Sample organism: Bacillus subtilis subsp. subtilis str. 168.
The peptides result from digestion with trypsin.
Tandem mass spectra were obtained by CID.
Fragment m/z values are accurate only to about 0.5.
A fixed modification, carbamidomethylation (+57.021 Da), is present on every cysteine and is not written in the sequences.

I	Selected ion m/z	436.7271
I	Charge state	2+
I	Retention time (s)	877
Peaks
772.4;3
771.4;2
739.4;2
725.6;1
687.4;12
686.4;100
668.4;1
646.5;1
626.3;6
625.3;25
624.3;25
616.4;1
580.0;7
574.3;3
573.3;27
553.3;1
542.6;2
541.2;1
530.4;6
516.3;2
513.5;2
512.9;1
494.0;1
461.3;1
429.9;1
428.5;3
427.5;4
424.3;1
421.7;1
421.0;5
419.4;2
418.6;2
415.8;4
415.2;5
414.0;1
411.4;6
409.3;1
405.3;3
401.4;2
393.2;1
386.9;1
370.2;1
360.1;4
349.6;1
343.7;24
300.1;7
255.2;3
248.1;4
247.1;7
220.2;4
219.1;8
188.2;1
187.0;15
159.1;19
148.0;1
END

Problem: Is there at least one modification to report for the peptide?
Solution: No, none to report.

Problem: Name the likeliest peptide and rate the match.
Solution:
1) SVIGRPED	firm

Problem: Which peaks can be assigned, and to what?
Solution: {"a2": 159.1, "b2": 187.0, "b3": 300.1, "y6(2+)": 343.7, "y3": 360.1, "y5": 573.3, "y5 iso1": 574.3, "y6": 686.4, "y6 iso1": 687.4}

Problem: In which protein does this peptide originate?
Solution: Large ribosomal subunit protein uL30 (rpmD, P19947), residues 11 to 18.

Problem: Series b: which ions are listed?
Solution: b2 and b3.